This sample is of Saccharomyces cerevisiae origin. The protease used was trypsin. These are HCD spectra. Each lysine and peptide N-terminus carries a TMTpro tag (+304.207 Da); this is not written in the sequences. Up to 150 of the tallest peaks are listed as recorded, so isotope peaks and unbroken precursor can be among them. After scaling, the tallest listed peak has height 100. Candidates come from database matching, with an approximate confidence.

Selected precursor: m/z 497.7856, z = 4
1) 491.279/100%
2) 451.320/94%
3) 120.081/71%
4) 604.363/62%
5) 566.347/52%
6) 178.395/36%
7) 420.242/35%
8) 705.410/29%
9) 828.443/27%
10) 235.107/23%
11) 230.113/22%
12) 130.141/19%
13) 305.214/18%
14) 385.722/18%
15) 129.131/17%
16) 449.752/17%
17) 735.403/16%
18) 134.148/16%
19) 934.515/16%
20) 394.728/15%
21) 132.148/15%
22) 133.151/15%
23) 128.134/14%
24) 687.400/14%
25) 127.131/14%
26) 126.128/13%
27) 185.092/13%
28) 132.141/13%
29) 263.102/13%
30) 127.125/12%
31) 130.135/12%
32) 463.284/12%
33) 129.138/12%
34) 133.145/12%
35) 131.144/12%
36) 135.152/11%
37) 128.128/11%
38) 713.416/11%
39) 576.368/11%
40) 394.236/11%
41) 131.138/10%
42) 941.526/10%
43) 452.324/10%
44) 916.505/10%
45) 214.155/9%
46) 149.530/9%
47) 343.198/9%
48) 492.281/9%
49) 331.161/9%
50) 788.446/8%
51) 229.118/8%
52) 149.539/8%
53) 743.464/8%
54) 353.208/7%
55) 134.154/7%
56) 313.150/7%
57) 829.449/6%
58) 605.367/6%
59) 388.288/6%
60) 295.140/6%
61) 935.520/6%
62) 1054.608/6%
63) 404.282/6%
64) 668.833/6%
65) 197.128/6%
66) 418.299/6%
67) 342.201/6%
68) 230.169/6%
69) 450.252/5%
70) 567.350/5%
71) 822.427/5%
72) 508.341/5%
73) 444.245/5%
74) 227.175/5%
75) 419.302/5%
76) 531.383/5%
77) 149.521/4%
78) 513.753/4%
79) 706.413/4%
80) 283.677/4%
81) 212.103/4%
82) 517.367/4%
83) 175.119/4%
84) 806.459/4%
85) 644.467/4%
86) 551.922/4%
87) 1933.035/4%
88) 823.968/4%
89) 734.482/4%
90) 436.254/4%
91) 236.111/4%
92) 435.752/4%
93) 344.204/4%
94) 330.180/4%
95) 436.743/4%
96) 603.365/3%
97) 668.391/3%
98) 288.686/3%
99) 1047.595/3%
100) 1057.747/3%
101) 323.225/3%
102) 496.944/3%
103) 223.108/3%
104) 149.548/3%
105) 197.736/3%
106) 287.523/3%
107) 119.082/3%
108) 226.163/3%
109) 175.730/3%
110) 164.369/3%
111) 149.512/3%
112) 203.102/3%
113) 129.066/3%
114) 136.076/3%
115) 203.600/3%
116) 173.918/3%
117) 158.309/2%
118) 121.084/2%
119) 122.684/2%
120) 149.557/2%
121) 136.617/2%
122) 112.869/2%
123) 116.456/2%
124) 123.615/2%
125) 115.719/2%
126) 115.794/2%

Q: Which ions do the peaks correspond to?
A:
m/z 451.320: y_1+ +K
m/z 226.163: y_1++
m/z 566.347: y_2+ +D
m/z 283.677: y_2++
m/z 713.416: y_3+ +F
m/z 828.443: y_4+ +D
m/z 941.526: y_5+ +I
m/z 1054.608: y_6+ +I
m/z 420.242: b_1+ +D
m/z 491.279: b_2+ +A
m/z 604.363: b_3+ +I
m/z 705.410: b_4+ +T
m/z 806.459: b_5+ +T
m/z 934.515: b_6+ +Q
m/z 1047.595: b_7+ +I
m/z 687.400: b_4-H2O+
m/z 788.446: b_5-H2O+
m/z 916.505: b_6-H2O+
m/z 463.284: a_2+
m/z 576.368: a_3+
m/z 185.092: internal TT-H2O
m/z 203.102: internal TT
m/z 212.103: internal TQ-H2O
m/z 227.175: internal II
m/z 229.118: internal ID
m/z 230.113: internal TQ
m/z 235.107: internal DF-CO
m/z 263.102: internal DF
m/z 313.150: internal TTQ-H2O
m/z 331.161: internal TTQ
m/z 342.201: internal IID
m/z 343.198: internal TQI
m/z 444.245: internal ITTQ
m/z 120.081: immonium F
m/z 305.214: cleaved tag
m/z 126.128: reporter
m/z 127.125: reporter
m/z 127.131: reporter
m/z 128.128: reporter
m/z 128.134: reporter
m/z 129.131: reporter
m/z 129.138: reporter
m/z 130.135: reporter
m/z 130.141: reporter
m/z 131.138: reporter
m/z 131.144: reporter
m/z 132.141: reporter
m/z 132.148: reporter
m/z 133.145: reporter
m/z 133.151: reporter
m/z 134.148: reporter
m/z 134.154: reporter
m/z 135.152: reporter
m/z 121.084: immonium F isotope
m/z 236.111: internal DF-CO isotope
m/z 344.204: internal TQI isotope
m/z 452.324: y_1+ isotope
m/z 492.281: b_2+ isotope
m/z 567.350: y_2+ isotope
m/z 605.367: b_3+ isotope
m/z 706.413: b_4+ isotope
m/z 829.449: y_4+ isotope
m/z 935.520: b_6+ isotope

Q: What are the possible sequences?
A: DAITTQIIDFDK
Confidence: confident
Next best: none

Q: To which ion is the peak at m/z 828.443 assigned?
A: m/z 828.443: y_4+, the last 4 residues (DFDK), charge 1+.

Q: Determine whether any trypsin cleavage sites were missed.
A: None present.